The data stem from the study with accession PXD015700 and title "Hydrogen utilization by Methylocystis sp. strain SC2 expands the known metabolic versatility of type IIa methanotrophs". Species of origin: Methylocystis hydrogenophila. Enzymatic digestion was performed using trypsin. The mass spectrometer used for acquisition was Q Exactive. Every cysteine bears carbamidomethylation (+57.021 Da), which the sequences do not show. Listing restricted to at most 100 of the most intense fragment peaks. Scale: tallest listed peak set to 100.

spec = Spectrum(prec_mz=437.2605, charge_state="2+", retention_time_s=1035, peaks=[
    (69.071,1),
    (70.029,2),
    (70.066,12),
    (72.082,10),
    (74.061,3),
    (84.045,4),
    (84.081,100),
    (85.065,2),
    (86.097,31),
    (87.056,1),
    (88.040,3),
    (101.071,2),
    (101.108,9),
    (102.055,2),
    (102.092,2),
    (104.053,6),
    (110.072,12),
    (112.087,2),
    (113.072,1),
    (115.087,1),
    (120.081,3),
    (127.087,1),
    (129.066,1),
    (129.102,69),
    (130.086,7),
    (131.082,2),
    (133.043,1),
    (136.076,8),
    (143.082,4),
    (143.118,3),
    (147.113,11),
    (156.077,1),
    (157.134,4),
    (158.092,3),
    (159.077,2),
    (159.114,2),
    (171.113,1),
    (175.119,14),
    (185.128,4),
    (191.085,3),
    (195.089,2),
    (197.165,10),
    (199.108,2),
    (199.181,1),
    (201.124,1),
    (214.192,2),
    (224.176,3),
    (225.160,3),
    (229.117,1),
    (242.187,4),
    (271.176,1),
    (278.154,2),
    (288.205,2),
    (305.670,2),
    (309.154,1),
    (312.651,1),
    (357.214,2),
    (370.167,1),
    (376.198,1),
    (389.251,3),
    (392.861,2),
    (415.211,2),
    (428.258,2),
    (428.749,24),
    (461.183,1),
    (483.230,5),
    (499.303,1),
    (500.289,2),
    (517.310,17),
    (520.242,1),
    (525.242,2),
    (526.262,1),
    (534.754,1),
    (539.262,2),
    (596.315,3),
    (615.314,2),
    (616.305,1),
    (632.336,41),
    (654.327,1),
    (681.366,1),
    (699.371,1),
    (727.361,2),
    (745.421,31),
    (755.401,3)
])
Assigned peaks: 74.061 imm T, 84.045 imm Q-NH3, 84.081 imm K-NH3, 86.097 imm L/I, 88.040 imm D, 101.071 imm Q, 101.108 a1, 112.087 imm R-NH3, 158.092 y1-NH3, 175.119 y1, 214.192 a2, 224.176 b2-H2O, 225.160 b2-NH3, 242.187 b2, 271.176 y2-NH3, 288.205 y2, 357.214 b3, 389.251 y3, 428.258 prec-H2O²⁺, 428.749 prec-NH3²⁺, 499.303 y4-H2O, 517.310 y4, 615.314 y5-NH3, 632.336 y5, 745.421 y6
Match: KLDQTLR - confident
Explained intensity: 56%; Bond coverage: 6 of 6; Protein: Phosphoenolpyruvate carboxylase (ppc, A0A3G8M6Q0); Position in protein: 341-347; Neutral mass: 872.506 Da